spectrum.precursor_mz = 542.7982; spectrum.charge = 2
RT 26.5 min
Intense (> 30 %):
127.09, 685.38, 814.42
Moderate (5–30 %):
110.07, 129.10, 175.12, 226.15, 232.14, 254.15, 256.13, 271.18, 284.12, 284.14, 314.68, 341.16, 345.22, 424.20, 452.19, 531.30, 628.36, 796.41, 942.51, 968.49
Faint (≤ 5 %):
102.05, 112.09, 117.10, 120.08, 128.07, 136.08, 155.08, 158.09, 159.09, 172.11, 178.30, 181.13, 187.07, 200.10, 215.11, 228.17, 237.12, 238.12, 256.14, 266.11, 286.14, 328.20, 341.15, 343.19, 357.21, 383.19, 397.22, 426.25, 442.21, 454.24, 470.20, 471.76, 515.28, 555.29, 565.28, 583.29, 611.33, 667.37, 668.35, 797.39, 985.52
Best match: VK(carb)EGPWLGR
Match probability: 0.50
Other candidates: (carb)-VKEGPWLGR (0.40)
The doubt is over which residue is modified.
Protein match: Basement membrane-specific heparan sulfate proteoglycan core protein-like (O3P69_003489, A0AAW0UHW4) | Protein positions: 2337-2345
Ion assignments for the leading candidate:
175.12 → y1 +R
232.14 → y2 +G
345.22 → y3 +L
531.30 → y4 +W
628.36 → y5 +P
314.68 → y5²⁺
685.38 → y6 +G
343.19 → y6²⁺
814.42 → y7 +E
985.52 → y8 +K(carb)
271.18 → b2 +VK(carb)
158.09 → y1-NH3
215.11 → y2-NH3
328.20 → y3-NH3
611.33 → y5-NH3
668.35 → y6-NH3
796.41 → y7-H2O
797.39 → y7-NH3
968.49 → y8-NH3
254.15 → b2-NH3
383.19 → b3-NH3
127.09 → int(GP-CO)
155.08 → int(GP)
187.07 → int(EG)
256.14 → int(PW-CO)
266.11 → int(EGP-H2O)
284.12 → int(EGP)
284.14 → int(PW)
341.16 → int(GPW)
397.22 → int(PWL)
454.24 → int(GPWL)
470.20 → int(EGPW)
102.05 → imm E
112.09 → imm R-NH3
159.09 → imm W

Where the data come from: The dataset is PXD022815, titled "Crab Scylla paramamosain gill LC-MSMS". Sample source (organism): Scylla paramamosain. The digesting enzyme was trypsin. The spectra come from Orbitrap Fusion Lumos, and fragmentation was by HCD.